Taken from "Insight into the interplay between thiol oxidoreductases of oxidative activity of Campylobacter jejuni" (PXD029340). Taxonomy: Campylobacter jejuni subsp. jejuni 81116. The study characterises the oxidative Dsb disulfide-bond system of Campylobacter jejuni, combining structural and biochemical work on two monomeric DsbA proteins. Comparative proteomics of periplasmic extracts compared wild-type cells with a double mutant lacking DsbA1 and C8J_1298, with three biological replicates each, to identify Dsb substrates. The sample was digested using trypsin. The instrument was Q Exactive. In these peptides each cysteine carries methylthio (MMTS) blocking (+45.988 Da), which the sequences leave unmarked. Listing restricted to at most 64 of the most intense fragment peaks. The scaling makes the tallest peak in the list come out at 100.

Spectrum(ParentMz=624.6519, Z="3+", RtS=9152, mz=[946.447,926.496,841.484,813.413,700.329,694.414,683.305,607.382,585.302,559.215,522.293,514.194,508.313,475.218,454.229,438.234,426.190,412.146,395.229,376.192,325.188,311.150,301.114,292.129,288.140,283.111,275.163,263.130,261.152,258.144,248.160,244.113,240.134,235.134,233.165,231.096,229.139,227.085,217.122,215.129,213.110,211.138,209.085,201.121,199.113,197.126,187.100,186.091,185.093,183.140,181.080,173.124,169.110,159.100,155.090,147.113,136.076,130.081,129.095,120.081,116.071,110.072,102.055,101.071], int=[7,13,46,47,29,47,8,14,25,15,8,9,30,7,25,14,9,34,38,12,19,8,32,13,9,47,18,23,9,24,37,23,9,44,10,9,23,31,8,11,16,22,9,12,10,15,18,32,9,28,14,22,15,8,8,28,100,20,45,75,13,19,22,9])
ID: VYTEPLNEILDFYQK
Est. probability: 90%
PTMs: none
Monoisotopic mass: 1870.9353 Da
Precursor error: -0.8 ppm
Explained intensity: 32%
Observed mass: 1870.934 Da
Residues whose order the peaks leave open: V1-E8, Y13-Q14
Assignments: 101.071 -> imm. Q, 102.055 -> imm. E, 120.081 -> imm. F, 136.076 -> imm. Y, 147.113 -> y1, 258.144 -> y2-17, 325.188 -> int(PLN), 438.234 -> y3, 454.229 -> int(EPLN), 475.218 -> b4-18, 585.302 -> y4, 683.305 -> y5-17, 700.329 -> y5, 813.413 -> y6, 926.496 -> y7, 946.447 -> b8